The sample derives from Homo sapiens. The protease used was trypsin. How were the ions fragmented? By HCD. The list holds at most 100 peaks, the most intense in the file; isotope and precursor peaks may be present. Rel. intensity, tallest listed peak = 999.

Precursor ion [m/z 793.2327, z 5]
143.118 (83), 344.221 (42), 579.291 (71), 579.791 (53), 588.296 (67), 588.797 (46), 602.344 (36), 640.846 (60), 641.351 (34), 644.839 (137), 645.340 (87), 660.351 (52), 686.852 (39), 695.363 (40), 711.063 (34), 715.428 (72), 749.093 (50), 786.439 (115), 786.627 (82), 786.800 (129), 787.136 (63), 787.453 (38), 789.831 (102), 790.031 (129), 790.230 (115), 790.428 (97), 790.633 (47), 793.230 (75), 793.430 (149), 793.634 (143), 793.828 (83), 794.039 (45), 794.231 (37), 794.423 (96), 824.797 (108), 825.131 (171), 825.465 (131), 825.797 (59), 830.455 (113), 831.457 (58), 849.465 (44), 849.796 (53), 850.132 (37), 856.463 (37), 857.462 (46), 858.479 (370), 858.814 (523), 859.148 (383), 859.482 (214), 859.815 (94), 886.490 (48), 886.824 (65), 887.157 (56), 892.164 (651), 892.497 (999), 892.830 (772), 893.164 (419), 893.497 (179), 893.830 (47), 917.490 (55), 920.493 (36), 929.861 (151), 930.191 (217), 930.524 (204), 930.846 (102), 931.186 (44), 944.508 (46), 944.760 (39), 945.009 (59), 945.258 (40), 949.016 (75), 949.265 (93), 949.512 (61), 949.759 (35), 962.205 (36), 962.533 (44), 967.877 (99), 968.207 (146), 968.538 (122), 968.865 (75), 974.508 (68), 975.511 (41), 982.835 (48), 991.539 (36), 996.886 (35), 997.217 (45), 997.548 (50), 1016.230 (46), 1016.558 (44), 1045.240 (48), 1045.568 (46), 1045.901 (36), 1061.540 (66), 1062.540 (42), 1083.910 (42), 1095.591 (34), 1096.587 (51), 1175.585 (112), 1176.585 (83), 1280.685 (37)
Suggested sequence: GIFRQIDSGSNLTTDLIVQRIITNRLEYEARNQK
P(correct): 0.99
Calculated monoisotopic mass: 3961.1134 Da | Error: +3.5 ppm | Intensity explained: 75% | Bond coverage: 11 of 33 | Protein: Ethanolamine-phosphate cytidylyltransferase (PCYT2, Q99447) | Neutral mass: 3961.127 Da | Stretches of unproven order: G1-Q5, D15-I17, V18-K34
Peak annotations:
  143.118 a2
  579.291 b11-18^2
  579.791 b11-18^2 isotope
  588.296 b11^2
  588.797 b11^2 isotope
  602.344 b5
  644.839 b12^2
  645.340 b12^2 isotope
  686.852 b13-17^2
  695.363 b13^2
  711.063 y17^3
  715.428 b6
  789.831 p-17^5
  790.031 p-17^5 isotope
  790.230 p-17^5 2nd isotope
  790.428 p-17^5 3rd isotope
  793.230 p^5
  793.430 p^5 isotope
  793.634 p^5 2nd isotope
  793.828 p^5 3rd isotope
  824.797 y20^3
  825.131 y20^3 isotope
  825.465 y20^3 2nd isotope
  825.797 y20^3 3rd isotope
  830.455 b7
  831.457 b7 isotope
  858.479 y21^3
  858.814 y21^3 isotope
  859.148 y21^3 2nd isotope
  859.482 y21^3 3rd isotope
  892.164 y22^3
  892.497 y22^3 isotope
  892.830 y22^3 2nd isotope
  893.164 y22^3 3rd isotope
  917.490 b8
  929.861 y23^3
  930.191 y23^3 isotope
  930.524 y23^3 2nd isotope
  967.877 y24^3
  968.207 y24^3 isotope
  968.538 y24^3 2nd isotope
  968.865 y24^3 3rd isotope
  974.508 b9
  975.511 b9 isotope
  996.886 y25^3
  997.217 y25^3 isotope
  997.548 y25^3 2nd isotope
  1061.540 b10
  1062.540 b10 isotope
  1175.585 b11
  1176.585 b11 isotope